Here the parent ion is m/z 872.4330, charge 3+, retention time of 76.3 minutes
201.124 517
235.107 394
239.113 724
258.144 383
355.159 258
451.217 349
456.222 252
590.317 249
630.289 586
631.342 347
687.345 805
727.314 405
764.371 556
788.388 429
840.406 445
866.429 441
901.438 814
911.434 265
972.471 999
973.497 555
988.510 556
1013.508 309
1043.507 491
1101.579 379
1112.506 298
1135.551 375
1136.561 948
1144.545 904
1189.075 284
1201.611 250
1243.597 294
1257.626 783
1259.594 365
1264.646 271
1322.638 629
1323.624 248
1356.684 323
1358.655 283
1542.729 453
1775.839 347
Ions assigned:
- 590.317: y5
- 764.371: y6 +C(+71.04)
- 901.438: y7 +H
- 451.217: y7(2+)
- 972.471: y8 +A
- 1043.507: y9 +A
- 1144.545: y10 +T
- 1257.626: y11 +L
- 1356.684: y12 +V
- 1189.075: y22(2+)
- 239.113: b2 +HT
- 727.314: b7
- 840.406: b8 +I
- 911.434: b9 +A
- 456.222: b9(2+)
- 1112.506: b11 +SN
- 1259.594: b12 +F
- 630.289: b12(2+)
- 1358.655: b13 +V
- 355.159: b7-18(2+)
- 866.429: prec-18(3+)
- 201.124: internal-IS
ID: HTC(+57.02)GGTLIASNFVLTAAHC(+71.04)ISNTR (prob. 90%)
PTMs: carbamidomethylation on C3 and propionamide on C19 | Calculated mass: 2614.2744 Da | Error: +1.0 ppm | Explained intensity: 57%

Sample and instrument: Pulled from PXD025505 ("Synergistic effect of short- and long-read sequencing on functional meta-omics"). Experimental condition: organism: human gut metagenome; material: feces; clinical group: healthy; extract: protein fraction from sequential DNA/RNA/protein extraction, in-gel tryptic digest. The digestion used trypsin. For these measurements the instrument was Q Exactive HF.